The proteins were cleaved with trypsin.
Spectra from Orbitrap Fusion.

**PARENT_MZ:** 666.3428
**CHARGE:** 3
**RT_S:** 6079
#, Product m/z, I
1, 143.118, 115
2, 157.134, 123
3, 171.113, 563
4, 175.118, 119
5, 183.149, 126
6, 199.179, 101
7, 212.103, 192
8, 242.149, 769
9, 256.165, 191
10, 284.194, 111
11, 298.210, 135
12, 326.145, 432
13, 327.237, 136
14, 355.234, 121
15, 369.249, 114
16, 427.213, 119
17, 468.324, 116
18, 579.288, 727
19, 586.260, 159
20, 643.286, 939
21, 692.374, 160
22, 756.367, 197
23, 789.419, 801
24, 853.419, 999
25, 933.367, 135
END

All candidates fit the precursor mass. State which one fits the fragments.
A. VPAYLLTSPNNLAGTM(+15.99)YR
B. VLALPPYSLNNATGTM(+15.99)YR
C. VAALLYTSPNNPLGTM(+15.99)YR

C = VAALLYTSPNNPLGTM(+15.99)YR. b and y ions matched to peaks: 3 for A, 4 for B and 10 for C.

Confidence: firm, 99%
Assignments:
175.12,y_1
586.26,y_4
643.29,y_5
756.37,y_6
853.42,y_7
427.21,y_7 2+
171.11,b_2
242.15,b_3
355.23,b_4
468.32,b_5
579.29,y_5-CH4SO
692.37,y_6-CH4SO
789.42,y_7-CH4SO
143.12,a_2
327.24,a_4
212.10,int. PN
256.17,int. AAL
298.21,int. ALL
326.15,int. PNN
369.25,int. AALL